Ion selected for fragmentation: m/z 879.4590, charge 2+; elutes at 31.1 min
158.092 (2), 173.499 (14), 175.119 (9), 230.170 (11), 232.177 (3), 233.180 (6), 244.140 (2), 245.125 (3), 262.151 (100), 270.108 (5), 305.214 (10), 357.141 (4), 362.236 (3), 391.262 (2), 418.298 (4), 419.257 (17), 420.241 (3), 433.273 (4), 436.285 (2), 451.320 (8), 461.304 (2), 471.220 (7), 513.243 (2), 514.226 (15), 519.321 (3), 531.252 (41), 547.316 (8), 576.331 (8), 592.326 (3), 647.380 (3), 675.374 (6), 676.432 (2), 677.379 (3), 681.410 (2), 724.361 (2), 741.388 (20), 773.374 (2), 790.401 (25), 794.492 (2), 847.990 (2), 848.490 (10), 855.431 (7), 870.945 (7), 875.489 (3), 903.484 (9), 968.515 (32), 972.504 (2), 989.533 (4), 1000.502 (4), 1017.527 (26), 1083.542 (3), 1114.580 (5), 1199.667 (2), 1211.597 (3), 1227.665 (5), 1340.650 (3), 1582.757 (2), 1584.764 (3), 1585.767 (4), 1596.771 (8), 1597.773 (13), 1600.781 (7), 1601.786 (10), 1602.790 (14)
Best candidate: [TMTpro]-NQQDLNPIPGDSR - very strong
Calculated mass: 1756.9029 Da; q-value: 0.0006; Protein: Netrin receptor DCC (Dcc, Q63155); Protein's organism: Rattus norvegicus
Peak annotations: y1-NH3 158.092; y1 175.119; y2-H2O 244.140; y2-NH3 245.125; y2 262.151; internal PGD 270.108; tag ion 305.214; internal PGDS 357.141; a1 391.262; b1 419.257; internal QDLN 471.220; y5-H2O 513.243; y5-NH3 514.226; a2 519.321; y5 531.252; b2 547.316; a3 647.380; b3 675.374; y7-NH3 724.361; y7 741.388; b4-NH3 773.374; b4 790.401; y8 855.431; precursor-NH3++ 870.945; a5 875.489; b5 903.484; y9 968.515; a6 989.533; b6-NH3 1000.502; b6 1017.527; y10 1083.542; b7 1114.580; a8 1199.667; y11 1211.597; b8 1227.665

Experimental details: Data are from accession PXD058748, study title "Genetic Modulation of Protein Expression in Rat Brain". This sample is of Rattus norvegicus origin. The sample: material: whole brain. The protein sample was treated with trypsin for digestion. Fragmentation by HCD; spectra measured on Orbitrap Fusion.